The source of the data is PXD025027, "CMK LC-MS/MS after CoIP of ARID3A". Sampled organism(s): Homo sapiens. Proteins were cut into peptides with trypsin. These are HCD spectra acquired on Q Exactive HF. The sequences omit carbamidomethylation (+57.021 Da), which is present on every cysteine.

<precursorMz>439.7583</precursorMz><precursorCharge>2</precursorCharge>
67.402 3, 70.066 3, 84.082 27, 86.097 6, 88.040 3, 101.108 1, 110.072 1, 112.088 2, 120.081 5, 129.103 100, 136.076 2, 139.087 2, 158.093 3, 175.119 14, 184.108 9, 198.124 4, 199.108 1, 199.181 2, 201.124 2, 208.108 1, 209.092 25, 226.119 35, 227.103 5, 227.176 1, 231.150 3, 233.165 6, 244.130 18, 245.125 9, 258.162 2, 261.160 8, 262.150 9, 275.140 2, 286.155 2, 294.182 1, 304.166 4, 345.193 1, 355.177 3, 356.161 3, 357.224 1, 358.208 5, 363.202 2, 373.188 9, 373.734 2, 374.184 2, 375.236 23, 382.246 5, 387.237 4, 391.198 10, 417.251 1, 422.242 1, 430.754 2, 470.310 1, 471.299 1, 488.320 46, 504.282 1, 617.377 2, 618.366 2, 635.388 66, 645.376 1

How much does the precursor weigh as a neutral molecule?
The m/z less the proton mass (1.00728), all multiplied by 2, is 877.502 Da.

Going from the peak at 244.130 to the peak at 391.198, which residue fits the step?
Observed 147.068, residue mass 147.068, matched to phenylalanine (F).

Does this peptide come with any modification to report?
No modifications to list.

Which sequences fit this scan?
DKFIISR, 0.90

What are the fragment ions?
84.082: immonium K-17 | 86.097: immonium L/I | 88.040: a1 | 101.108: immonium K | 112.088: immonium R-17 | 120.081: immonium F | 158.093: y1-17 | 175.119: y1 | 199.181: II-28 internal | 201.124: IS internal | 226.119: b2-18 | 227.103: b2-17 | 227.176: II internal | 233.165: FI-28 internal | 244.130: b2 | 245.125: y2-17 | 261.160: FI internal | 262.150: y2 | 357.224: y3-18 | 358.208: y3-17 | 363.202: a3 | 373.188: b3-18 | 373.734: y6-17^2+ | 375.236: y3 | 382.246: y6^2+ | 391.198: b3 | 430.754: prec-18^2+ | 470.310: y4-18 | 488.320: y4 | 504.282: b4 | 618.366: y5-17 | 635.388: y5

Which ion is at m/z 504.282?
mz=504.282; ion=b4; description=the first 4 residues (DKFI), charge 1+

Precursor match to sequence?
The theoretical value, m/z 439.7584, yields a relative error of -0.1 ppm.